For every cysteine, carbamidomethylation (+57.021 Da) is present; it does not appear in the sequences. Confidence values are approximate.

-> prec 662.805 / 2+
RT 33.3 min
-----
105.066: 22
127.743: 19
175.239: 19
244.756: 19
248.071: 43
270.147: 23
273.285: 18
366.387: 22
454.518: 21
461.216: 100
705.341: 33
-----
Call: SCLSTAPFPCGK (90%)
Modified residues: only the fixed ones; Elemental formula: C56H89N15O18S2; Intensity explained: 59%; Bond coverage: 3 of 11; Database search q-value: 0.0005; Protein: Coagulation factor X (F10, Q63207); Location: 163-174; Precursor neutral mass: 1323.595 Da; Residues the ladder does not order: S1-C2, L3-A6, P7-F8, P9-K12
Labelled peaks:
-----
105.066: 22 (?)
127.743: 19 (?)
175.239: 19 (?)
244.756: 19 (?)
248.071: 43 (b2)
270.147: 23 (int(TAP))
273.285: 18 (?)
366.387: 22 (?)
454.518: 21 (?)
461.216: 100 (y4)
705.341: 33 (y6)
-----

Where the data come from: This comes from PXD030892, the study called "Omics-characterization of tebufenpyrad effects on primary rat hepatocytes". The sample analysed here came from Rattus norvegicus. The study examines how the pesticide and mitochondrial complex I inhibitor tebufenpyrad affects liver cells using proteomics. Primary rat hepatocytes were exposed for 24 hours to tebufenpyrad or a DMSO solvent control in triplicate, and both cell lysates and culture media (secretome) were analysed. Sample details: treatment: vehicle (DMSO); dose: 0 µM (1% DMSO); time: 24 h. The proteins were cleaved with trypsin. The instrument used was Q Exactive.